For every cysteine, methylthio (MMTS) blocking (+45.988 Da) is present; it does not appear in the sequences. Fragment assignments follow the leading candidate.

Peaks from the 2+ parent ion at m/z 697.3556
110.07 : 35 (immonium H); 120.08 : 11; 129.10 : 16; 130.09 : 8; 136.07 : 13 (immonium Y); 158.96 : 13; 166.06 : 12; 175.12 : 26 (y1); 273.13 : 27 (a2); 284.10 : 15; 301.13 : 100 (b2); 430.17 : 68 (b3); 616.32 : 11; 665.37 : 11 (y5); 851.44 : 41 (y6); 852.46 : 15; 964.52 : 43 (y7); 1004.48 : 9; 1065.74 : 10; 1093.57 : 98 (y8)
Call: YHEIWQAYKR
How sure: firm
Other contenders: n/a
Molecular formula: C66H92N18O16 | Theoretical neutral mass: 1392.6939 Da | Error: +2.0 ppm | Explained intensity: 79% | Source protein: Ribonucleoside-diphosphate reductase small chain 1 (RNR2, P09938) | Observed mass: 1392.697 Da | Order not shown by the fragments: Y1-H2, Q6-K9

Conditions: Source species: Saccharomyces cerevisiae. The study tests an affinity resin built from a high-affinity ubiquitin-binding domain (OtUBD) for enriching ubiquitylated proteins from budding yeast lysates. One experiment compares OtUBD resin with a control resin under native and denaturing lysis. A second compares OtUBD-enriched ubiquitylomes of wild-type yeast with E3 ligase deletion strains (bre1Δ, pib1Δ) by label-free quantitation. Sample details: material: whole cell lysate, affinity pulldown eluate; medium: YPD; time: mid-exponential phase. Proteolysis: trypsin. The instrument used was Q Exactive.